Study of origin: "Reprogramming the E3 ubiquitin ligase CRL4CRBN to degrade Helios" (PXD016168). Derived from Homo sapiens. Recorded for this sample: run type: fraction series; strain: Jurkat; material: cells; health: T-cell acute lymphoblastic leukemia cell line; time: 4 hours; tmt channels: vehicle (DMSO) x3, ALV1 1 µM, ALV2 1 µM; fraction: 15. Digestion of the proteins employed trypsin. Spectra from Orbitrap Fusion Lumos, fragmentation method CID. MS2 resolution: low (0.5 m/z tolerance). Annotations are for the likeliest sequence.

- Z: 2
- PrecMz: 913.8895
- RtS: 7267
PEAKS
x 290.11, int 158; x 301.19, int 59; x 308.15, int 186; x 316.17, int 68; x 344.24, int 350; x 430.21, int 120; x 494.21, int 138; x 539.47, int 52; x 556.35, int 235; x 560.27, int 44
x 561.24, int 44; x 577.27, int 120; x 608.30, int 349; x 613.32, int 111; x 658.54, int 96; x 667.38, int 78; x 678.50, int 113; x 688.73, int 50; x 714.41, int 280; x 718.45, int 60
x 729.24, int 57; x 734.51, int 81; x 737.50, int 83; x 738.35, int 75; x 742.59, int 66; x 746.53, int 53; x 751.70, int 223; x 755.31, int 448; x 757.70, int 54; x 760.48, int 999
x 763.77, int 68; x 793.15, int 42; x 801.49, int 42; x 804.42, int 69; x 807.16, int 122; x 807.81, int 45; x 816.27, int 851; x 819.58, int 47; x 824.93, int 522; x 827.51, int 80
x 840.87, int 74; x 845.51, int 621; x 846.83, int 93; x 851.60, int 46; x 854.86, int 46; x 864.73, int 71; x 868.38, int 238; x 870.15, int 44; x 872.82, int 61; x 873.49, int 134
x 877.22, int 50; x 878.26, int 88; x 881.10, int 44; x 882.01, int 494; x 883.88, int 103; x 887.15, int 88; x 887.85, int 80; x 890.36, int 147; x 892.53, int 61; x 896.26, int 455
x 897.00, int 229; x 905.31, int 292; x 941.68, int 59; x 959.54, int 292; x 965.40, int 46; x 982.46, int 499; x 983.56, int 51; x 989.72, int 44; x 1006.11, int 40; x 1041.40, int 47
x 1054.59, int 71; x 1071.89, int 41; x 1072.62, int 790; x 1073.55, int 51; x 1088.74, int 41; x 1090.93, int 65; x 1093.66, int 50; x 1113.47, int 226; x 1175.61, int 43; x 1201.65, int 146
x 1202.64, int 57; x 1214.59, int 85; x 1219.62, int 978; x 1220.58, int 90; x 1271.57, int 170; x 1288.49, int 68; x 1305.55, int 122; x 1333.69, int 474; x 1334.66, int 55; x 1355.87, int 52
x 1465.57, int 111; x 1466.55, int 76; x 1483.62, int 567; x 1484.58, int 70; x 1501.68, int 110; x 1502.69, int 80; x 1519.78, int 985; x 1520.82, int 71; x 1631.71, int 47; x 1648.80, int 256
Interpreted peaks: 1519.78 b11 | 1219.62 b9 | 1072.62 b8 | 845.51 b6 | 1483.62 y12 | 982.46 y7 | 1333.69 b10 | 755.31 y5 | 344.24 b1 | 608.30 y4 | 959.54 b7 | 714.41 b5 | 1648.80 b12 | 868.38 y6 | 556.35 b3 | 1113.47 y8 | 308.15 y2 | 1271.57 y10 | 290.11 y2-H2O | 1201.65 b9-H2O | 494.21 y3 | 1465.57 y12-H2O | 613.32 b4 | 1501.68 b11-H2O | 1220.58 b9 13C | 1214.59 y9 | 827.51 b6-H2O | 1054.59 b8-H2O | 1520.82 b11 13C | 1484.58 y12 13C | 1334.66 b10 13C | 539.47 b3-NH3 | 983.56 y7 13C | 1073.55 b8 13C | 1631.71 b12-NH3 | 965.40 y7-NH3
Shortlist:
1. (+229.16)-NPDGTMNLM(+15.99)NWEC(+57.02): 99%
Elemental formula: C72[13C]4H116N19[15N]O26S3 | Monoisotopic mass: 1825.7636 Da | Precursor error: +0.4 ppm | Explained intensity: 54% | Protein match: SUMO-conjugating enzyme UBC9 (UBE2I, P63279) | Taxon: Homo sapiens | Peptide ends: one end was not made by the enzyme